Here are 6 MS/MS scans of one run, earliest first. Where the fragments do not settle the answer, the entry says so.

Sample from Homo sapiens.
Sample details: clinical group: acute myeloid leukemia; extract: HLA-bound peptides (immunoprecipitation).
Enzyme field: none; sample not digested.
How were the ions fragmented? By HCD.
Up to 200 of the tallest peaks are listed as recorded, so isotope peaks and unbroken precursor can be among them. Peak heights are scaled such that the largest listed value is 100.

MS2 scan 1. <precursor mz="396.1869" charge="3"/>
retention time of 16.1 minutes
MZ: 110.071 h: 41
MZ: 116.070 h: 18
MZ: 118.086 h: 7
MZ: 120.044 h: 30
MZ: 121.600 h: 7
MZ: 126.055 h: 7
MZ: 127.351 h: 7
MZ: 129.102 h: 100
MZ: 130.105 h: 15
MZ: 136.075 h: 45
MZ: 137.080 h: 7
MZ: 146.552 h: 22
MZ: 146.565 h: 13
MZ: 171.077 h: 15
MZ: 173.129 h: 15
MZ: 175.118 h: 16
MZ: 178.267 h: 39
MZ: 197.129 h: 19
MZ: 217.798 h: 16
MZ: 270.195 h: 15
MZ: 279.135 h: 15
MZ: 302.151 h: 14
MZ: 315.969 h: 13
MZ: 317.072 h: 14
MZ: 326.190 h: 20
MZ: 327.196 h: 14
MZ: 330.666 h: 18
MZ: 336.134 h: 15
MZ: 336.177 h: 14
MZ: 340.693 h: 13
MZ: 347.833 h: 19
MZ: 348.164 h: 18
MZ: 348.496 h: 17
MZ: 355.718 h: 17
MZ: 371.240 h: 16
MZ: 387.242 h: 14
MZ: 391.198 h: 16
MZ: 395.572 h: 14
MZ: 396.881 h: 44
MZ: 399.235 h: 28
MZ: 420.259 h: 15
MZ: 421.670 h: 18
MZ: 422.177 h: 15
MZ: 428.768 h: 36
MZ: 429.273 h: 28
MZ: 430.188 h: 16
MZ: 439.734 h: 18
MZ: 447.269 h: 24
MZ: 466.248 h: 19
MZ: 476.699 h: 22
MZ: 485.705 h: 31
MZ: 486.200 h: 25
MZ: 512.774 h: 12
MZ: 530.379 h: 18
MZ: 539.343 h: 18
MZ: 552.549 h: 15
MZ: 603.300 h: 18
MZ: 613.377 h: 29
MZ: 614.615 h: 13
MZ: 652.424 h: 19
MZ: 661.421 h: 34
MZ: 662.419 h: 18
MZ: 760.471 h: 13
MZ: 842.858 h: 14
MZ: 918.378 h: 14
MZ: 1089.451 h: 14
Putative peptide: not identified

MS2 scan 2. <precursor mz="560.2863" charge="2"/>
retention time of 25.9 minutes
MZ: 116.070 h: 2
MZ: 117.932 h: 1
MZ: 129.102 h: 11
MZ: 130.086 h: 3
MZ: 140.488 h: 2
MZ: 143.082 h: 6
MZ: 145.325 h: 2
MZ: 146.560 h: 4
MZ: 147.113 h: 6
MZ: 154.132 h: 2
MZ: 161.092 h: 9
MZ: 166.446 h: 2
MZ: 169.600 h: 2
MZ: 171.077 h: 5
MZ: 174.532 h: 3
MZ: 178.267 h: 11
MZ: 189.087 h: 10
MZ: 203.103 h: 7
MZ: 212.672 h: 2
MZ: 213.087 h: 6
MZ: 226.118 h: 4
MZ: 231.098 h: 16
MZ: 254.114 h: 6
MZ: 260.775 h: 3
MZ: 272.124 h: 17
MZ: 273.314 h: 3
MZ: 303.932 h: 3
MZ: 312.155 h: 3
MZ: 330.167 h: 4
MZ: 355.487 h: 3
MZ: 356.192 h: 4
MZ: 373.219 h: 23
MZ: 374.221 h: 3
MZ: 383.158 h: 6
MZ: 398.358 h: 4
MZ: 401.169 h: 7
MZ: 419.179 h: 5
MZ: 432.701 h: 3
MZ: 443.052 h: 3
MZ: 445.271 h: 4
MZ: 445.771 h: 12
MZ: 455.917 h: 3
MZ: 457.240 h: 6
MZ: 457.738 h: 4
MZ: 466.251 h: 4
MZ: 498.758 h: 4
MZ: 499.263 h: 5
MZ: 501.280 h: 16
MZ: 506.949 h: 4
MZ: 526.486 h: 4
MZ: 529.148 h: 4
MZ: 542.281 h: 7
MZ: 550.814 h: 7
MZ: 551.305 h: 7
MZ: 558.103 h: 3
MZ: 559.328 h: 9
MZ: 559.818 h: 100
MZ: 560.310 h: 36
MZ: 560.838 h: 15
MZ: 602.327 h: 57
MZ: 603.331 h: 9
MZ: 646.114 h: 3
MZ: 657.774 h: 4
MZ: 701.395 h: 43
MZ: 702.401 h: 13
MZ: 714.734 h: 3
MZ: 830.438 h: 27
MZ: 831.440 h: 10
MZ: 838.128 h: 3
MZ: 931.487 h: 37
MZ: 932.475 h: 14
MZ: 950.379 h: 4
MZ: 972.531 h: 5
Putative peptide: STTEVTQPRT
Match confidence: very high, 99%
Other candidates: none close
Labelled peaks:
161.092 → a2
171.077 → b2-H2O
189.087 → b2
203.103 → internal-TT
213.087 → internal-TE-H2O
226.118 → internal-QP
231.098 → internal-TE
272.124 → b3-H2O
312.155 → internal-TEV-H2O
330.167 → internal-TEV
356.192 → y3-NH3
373.219 → y3
374.221 → y3 13C
401.169 → b4-H2O
419.179 → b4
457.240 → y8-H2O++
457.738 → y8-H2O++ 13C
466.251 → y8++
501.280 → y4
602.327 → y5
603.331 → y5 13C
701.395 → y6
702.401 → y6 13C
830.438 → y7
831.440 → y7 13C
931.487 → y8

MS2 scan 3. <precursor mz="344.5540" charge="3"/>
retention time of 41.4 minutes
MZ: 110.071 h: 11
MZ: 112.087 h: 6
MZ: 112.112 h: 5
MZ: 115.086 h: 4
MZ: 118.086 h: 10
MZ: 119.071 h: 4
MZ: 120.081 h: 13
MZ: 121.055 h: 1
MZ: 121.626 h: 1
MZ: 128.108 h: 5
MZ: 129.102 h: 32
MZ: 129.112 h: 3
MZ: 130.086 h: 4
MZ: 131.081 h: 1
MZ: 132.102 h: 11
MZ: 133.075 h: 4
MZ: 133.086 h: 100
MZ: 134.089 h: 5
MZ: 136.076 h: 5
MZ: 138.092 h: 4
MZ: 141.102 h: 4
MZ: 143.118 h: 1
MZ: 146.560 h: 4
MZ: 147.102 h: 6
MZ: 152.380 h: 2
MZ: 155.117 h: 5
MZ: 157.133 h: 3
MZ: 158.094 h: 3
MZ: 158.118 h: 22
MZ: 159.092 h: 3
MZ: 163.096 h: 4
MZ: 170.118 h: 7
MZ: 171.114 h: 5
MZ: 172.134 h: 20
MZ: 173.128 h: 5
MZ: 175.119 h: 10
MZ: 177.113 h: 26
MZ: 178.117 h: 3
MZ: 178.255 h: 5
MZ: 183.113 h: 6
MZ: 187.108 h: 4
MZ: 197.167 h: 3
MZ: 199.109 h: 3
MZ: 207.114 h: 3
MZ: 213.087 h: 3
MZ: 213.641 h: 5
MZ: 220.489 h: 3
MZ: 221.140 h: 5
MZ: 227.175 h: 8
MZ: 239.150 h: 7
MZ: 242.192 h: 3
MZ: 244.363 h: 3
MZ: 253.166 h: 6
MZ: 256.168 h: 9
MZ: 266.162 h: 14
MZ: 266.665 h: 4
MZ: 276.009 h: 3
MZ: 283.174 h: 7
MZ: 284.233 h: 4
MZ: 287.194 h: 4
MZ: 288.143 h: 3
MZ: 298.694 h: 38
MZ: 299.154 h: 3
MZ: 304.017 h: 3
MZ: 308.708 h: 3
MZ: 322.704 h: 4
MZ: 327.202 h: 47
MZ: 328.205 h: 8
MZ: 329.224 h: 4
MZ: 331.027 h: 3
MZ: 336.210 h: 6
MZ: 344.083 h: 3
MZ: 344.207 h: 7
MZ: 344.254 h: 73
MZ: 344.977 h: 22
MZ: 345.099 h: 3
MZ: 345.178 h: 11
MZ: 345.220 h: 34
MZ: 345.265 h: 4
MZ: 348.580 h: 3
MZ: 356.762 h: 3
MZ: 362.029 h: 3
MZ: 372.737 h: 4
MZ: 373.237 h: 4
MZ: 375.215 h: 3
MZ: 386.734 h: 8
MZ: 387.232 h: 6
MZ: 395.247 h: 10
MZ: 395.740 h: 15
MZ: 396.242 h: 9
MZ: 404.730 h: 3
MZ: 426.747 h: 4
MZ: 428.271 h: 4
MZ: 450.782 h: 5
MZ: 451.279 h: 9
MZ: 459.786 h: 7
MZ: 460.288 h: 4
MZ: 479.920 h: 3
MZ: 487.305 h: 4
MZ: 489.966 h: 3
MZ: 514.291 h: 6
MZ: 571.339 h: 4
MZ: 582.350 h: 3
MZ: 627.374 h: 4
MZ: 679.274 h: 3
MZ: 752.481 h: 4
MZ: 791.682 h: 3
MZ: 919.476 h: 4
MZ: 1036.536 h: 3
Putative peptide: no confident match

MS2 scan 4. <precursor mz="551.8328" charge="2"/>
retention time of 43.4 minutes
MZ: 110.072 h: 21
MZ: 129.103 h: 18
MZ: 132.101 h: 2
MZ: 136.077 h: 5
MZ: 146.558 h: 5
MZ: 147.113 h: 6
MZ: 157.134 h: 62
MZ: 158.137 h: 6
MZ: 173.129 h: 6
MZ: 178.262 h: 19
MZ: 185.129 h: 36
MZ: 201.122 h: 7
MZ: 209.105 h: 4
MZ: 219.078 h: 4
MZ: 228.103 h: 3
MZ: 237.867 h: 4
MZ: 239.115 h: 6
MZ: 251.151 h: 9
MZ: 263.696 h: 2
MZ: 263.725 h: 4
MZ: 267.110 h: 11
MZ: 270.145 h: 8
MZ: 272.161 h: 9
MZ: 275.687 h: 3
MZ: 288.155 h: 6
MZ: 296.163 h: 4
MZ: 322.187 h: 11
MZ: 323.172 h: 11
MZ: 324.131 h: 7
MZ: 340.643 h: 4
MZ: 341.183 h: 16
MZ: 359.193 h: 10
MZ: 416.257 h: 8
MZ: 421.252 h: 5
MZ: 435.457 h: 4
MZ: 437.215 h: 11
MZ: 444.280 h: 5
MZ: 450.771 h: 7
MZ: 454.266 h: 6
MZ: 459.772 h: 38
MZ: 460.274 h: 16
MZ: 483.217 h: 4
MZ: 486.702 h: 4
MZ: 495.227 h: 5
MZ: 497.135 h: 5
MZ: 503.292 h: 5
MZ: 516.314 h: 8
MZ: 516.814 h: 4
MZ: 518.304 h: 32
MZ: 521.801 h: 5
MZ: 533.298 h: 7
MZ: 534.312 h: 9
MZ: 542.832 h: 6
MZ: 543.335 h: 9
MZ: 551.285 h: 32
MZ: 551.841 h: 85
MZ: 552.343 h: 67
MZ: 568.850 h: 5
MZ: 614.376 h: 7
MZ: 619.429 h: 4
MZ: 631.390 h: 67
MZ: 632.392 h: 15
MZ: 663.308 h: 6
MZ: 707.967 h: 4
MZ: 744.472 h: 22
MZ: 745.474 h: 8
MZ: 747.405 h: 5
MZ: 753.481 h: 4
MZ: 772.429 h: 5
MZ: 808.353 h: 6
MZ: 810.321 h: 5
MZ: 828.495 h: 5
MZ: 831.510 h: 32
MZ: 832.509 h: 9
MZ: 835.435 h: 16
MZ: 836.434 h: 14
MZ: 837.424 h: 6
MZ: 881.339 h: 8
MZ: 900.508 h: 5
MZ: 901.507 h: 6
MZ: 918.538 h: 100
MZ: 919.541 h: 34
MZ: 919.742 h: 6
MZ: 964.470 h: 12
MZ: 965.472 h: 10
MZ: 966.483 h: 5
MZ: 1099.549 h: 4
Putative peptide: ALSSIISRQK
Match confidence: very high, 99%
Other candidates: none close
Labelled peaks:
129.103 → y1-H2O
147.113 → y1
157.134 → a2
158.137 → a2 13C
173.129 → internal-LS-CO
185.129 → b2
201.122 → internal-LS
270.145 → internal-LSS-H2O
272.161 → b3
288.155 → internal-LSS
341.183 → b4-H2O
359.193 → b4
416.257 → y7++
450.771 → y8-H2O++
454.266 → b5-H2O
459.772 → y8++
460.274 → y8++ 13C
516.314 → y9++
516.814 → y9++ 13C
518.304 → y4
542.832 → precursor-H2O++
631.390 → y5
632.392 → y5 13C
744.472 → y6
745.474 → y6 13C
828.495 → b8
831.510 → y7
832.509 → y7 13C
901.507 → y8-NH3
918.538 → y8
919.541 → y8 13C

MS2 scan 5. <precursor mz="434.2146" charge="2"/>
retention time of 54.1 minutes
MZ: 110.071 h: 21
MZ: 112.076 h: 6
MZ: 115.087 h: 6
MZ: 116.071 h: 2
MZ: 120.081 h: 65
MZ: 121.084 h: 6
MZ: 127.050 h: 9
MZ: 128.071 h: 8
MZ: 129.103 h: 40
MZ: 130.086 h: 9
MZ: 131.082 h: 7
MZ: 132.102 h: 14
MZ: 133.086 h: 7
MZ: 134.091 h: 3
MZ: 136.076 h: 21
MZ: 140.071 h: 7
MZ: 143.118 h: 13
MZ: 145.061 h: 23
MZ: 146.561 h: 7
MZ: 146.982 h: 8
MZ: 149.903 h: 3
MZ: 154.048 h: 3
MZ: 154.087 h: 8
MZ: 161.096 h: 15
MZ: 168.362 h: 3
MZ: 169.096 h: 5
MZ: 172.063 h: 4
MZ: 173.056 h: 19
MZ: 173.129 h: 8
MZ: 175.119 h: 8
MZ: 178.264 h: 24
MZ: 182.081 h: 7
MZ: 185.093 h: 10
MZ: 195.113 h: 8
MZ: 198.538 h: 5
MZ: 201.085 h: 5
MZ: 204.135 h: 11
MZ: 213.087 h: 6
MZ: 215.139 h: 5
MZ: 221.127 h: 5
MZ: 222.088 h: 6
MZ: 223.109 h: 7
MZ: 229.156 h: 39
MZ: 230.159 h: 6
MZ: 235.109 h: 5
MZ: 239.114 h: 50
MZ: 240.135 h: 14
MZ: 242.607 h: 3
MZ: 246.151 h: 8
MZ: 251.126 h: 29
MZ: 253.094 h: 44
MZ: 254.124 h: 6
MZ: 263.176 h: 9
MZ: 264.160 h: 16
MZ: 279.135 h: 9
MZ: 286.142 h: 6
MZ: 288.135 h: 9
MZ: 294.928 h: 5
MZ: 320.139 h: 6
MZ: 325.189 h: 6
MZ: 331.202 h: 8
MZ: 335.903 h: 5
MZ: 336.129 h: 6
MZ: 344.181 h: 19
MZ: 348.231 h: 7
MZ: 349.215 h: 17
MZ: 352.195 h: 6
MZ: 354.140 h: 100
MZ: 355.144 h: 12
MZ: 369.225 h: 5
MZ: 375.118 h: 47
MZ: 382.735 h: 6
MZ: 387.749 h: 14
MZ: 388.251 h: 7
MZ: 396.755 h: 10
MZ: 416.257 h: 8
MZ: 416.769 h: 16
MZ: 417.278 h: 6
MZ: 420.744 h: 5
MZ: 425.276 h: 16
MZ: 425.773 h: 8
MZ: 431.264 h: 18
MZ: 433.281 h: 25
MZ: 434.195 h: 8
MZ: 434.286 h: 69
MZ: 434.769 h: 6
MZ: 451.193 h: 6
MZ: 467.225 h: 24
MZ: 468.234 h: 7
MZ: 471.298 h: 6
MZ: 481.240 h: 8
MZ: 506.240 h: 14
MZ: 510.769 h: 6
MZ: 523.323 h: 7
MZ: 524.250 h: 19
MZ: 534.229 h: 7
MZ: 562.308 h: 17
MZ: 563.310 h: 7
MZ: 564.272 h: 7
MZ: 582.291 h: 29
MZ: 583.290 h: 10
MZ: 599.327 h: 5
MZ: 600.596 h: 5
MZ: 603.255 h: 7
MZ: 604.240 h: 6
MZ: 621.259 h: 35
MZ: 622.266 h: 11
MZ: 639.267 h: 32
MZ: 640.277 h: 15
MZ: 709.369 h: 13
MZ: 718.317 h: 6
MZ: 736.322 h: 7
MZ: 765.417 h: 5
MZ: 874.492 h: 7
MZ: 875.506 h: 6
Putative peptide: DGLTHDPL
Match confidence: high, 95%
Other candidates: none close
Labelled peaks:
110.071 → H immonium
132.102 → y1
145.061 → a2
173.056 → b2
229.156 → y2
230.159 → y2 13C
286.142 → b3
320.139 → b6++
336.129 → internal-THD-H2O
344.181 → y3
352.195 → internal-LTH
354.140 → internal-THD
355.144 → internal-THD 13C
451.193 → internal-THDP
467.225 → internal-LTHD
481.240 → y4
506.240 → b5-H2O
524.250 → b5
564.272 → y5-H2O
582.291 → y5
583.290 → y5 13C
621.259 → b6-H2O
622.266 → b6-H2O 13C
639.267 → b6
718.317 → b7-H2O
736.322 → b7

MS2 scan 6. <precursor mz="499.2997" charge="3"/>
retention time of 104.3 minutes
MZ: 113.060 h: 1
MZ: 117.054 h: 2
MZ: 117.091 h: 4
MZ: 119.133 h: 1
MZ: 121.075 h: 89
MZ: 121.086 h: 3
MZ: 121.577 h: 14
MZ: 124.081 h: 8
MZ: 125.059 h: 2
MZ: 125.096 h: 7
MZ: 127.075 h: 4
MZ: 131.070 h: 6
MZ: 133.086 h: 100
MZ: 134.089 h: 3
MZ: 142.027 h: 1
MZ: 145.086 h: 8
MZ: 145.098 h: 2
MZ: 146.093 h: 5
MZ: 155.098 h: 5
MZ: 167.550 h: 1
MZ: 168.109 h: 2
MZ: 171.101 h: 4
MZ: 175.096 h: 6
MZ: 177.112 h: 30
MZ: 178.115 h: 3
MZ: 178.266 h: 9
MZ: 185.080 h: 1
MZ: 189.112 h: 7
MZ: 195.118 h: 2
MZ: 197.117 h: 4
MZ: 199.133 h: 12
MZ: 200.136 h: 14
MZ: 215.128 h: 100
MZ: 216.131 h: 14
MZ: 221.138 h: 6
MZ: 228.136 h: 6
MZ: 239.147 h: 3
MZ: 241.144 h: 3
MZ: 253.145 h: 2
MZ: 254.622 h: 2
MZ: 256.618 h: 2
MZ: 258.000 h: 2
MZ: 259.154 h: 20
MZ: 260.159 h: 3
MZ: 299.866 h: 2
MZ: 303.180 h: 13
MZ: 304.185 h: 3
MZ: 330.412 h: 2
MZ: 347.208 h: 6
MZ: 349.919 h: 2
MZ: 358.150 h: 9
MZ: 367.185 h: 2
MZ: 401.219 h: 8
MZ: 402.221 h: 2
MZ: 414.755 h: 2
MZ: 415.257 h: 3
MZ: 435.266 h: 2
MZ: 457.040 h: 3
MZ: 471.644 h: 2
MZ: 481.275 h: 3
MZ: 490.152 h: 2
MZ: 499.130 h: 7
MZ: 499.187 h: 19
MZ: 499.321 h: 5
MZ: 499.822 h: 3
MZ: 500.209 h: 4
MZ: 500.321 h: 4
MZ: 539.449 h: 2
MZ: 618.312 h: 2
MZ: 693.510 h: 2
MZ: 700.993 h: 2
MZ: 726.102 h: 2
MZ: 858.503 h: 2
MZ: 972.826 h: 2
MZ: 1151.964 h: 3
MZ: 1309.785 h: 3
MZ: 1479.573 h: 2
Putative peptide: not identified